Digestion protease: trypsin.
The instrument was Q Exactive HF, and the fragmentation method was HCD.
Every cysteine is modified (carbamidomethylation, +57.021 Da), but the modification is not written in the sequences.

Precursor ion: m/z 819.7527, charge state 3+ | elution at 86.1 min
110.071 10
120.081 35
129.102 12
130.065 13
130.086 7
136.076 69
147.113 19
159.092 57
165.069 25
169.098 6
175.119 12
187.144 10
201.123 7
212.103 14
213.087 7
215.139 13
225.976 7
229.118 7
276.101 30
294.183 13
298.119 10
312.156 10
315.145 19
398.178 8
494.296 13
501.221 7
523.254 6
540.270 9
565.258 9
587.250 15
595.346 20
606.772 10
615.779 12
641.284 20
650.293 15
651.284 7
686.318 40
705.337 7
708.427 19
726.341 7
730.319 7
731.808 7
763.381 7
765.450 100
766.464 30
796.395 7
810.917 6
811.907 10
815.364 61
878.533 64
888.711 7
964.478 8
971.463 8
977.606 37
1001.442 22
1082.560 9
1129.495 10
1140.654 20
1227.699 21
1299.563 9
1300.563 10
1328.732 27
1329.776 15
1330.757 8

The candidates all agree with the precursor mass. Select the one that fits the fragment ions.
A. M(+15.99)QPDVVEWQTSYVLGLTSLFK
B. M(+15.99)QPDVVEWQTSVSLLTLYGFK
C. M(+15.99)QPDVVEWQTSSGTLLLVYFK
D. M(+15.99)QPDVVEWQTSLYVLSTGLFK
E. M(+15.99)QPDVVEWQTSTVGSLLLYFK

A
Matched b and y fragment ions: 17 for A, 11 for B, 11 for C, 12 for D and 11 for E.

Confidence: confident
Peak assignments: 765.450 is y7, 136.076 is imm Y, 878.533 is y8, 815.364 is b7, 159.092 is imm W, 686.318 is b6, 977.606 is y9, 120.081 is imm F, 276.101 is b2, 1328.732 is y12, 1001.442 is b8, 1227.699 is y11, 1140.654 is y10, 595.346 is y5, 708.427 is y6, 147.113 is y1, 315.145 is int(WQ), 587.250 is b5, 212.103 is b2-CH4SO, 294.183 is y2, 494.296 is y4, 215.139 is int(LT), 129.102 is y1-H2O, 1300.563 is b11-NH3, 1129.495 is b9, 187.144 is int(LT-CO), 312.156 is int(PDV), 540.270 is int(PDVVE), 1299.563 is b11-H2O, 1082.560 is y19-H2O 2+, 213.087 is int(PD), 201.123 is int(SL), 726.341 is int(PDVVEW), 229.118 is int(VE), 130.086 is y1-NH3, 523.254 is b5-CH4SO